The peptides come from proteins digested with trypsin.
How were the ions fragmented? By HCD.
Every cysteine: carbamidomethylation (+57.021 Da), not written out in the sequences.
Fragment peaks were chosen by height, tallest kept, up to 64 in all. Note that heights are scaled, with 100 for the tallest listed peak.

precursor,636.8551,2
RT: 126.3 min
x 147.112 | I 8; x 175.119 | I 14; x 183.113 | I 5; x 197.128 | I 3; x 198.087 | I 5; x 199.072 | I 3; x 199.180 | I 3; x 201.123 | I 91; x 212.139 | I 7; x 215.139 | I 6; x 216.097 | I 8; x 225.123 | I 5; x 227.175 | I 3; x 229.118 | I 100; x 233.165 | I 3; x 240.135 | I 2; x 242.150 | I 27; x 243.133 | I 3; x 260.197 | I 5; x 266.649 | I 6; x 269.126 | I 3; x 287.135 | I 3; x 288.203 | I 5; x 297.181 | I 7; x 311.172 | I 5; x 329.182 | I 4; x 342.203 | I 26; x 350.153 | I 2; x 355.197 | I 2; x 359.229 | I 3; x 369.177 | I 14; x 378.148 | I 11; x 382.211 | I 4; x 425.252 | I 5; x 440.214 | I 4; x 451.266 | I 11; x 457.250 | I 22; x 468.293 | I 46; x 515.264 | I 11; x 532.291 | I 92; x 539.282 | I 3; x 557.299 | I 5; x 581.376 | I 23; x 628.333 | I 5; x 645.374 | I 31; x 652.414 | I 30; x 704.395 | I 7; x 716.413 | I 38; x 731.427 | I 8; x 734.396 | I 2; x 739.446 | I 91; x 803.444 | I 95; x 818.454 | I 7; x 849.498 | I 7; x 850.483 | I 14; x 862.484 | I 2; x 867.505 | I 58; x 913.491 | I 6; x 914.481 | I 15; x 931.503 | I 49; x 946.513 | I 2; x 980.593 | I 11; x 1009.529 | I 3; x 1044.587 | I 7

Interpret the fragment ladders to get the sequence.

The precursor appears at m/z 636.8551 with charge 2+; its neutral mass is 1271.696 Da.

From the C-terminus, the y series, with water plus one proton (19.018) as its origin:
y1 175.119: +156.101 = R
y2 288.203: +113.084 = L/I
y4 532.291: +244.088 = tentatively D + E, or M(+15.99) + P, order unknown
y5 645.374: +113.083 = L/I
y6 716.413: +71.039 = A
y7 803.444: +87.031 = S
y8 931.503: +128.059 = Q
y9 1044.587: +113.084 = L/I
Between the last y ion and the whole peptide (MH+): 228.12 = tentatively D + L/I, or E + V, order unknown

From the N-terminus, the b series, with one proton (1.007) as its origin:
b2 229.118: +228.111 = tentatively D + L/I, or E + V, or M + P, order unknown
b3 342.203: +113.085 = L/I
b5 557.299: +215.096 = tentatively N + T, or Q + S, order unknown
b6 628.333: +71.034 = A

So far the sequence reads {228.111}LQSAL{244.088}LR, with masses in place of the unread parts. L is written for L/I.

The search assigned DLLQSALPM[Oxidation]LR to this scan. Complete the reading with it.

228.111: DL, 228.111 by calculation
244.088: PM[Oxidation], 244.088 by calculation
The whole peptide comes to 1271.691 Da, against 1271.696 measured.

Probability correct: 99%
Labelled peaks:
m/z 229.118: b2+
m/z 803.444: y7+
m/z 532.291: y4+
m/z 739.446: y7-CH4SO+
m/z 201.123: a2+
m/z 867.505: y8-CH4SO+
m/z 931.503: y8+
m/z 468.293: y4-CH4SO+
m/z 716.413: y6+
m/z 645.374: y5+
m/z 652.414: y6-CH4SO+
m/z 242.150: internal-LQ
m/z 342.203: b3+
m/z 581.376: y5-CH4SO+
m/z 457.250: y8-H2O++
m/z 914.481: y8-NH3+
m/z 175.119: y1+
m/z 980.593: y9-CH4SO+
m/z 515.264: y4-NH3+
m/z 216.097: internal-QS
m/z 1044.587: y9+
m/z 913.491: y8-H2O+
m/z 557.299: b5+
m/z 628.333: b6+
m/z 198.087: internal-QS-H2O
m/z 288.203: y2+
m/z 311.172: internal-LQS-H2O
m/z 329.182: internal-LQS
m/z 199.180: internal-LL-CO
m/z 287.135: internal-QSA
m/z 269.126: internal-QSA-H2O
m/z 539.282: b5-H2O+
m/z 227.175: internal-LL